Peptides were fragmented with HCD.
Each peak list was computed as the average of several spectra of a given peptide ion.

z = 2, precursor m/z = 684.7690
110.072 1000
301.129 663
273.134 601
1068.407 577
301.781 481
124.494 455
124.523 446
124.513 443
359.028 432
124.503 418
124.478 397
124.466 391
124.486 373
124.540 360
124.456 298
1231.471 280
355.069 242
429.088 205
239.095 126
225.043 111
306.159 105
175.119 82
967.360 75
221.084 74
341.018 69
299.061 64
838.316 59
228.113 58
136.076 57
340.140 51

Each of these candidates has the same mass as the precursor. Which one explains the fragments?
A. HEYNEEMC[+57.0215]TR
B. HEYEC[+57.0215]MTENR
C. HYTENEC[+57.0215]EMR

Choice C (HYTENEC[+57.0215]EMR).

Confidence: near certain, 99%
Peaks accounted for: Imm-H = 110.072; b(2) = 301.129; a(2) = 273.134; y(8) = 1068.407; y(9) = 1231.471; y(2) = 306.159; y(1) = 175.119; y(7) = 967.360; y(6) = 838.316; Imm-Y = 136.076